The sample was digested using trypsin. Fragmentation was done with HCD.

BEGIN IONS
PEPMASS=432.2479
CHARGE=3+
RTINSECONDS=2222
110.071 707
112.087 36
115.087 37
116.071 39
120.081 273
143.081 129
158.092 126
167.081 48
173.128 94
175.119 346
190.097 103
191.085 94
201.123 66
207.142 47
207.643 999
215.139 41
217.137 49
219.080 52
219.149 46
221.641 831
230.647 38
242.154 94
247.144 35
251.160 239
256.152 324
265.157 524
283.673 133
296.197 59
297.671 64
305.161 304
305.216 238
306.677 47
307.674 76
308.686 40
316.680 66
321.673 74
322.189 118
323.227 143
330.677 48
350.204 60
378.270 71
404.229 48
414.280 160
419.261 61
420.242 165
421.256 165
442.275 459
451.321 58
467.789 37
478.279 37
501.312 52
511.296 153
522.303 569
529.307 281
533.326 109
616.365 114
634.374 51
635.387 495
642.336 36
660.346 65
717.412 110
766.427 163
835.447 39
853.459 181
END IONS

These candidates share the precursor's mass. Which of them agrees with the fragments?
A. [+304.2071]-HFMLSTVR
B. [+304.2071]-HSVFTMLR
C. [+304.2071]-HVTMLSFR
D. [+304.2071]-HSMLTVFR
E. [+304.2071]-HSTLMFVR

Chosen: D ([+304.2071]-HSMLTVFR). Match counts for b and y ions: 4 for A, 7 for B, 6 for C, 13 for D and 8 for E.

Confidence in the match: 99%
What each peak is:
175.119  y(1)
322.189  y(2)
421.256  y(3)
522.303  y(4)
635.387  y(5)
766.427  y(6)
853.459  y(7)
442.275  b(1)
221.641  b(1)^2
529.307  b(2)
265.157  b(2)^2
660.346  b(3)
330.677  b(3)^2
158.092  y(1)-NH3
305.161  y(2)-NH3
404.229  y(3)-NH3
835.447  y(7)-H2O
511.296  b(2)-H2O
256.152  b(2)-H2O^2
642.336  b(3)-H2O
321.673  b(3)-H2O^2
414.280  a(1)
501.312  a(2)
173.128  int. TV-CO
191.085  int. SM-CO
201.123  int. TV
215.139  int. LT
219.080  int. SM
219.149  int. VF-CO
247.144  int. VF
110.071  Imm-H
112.087  Imm-R-NH3
120.081  Imm-F
305.216  cleaved tag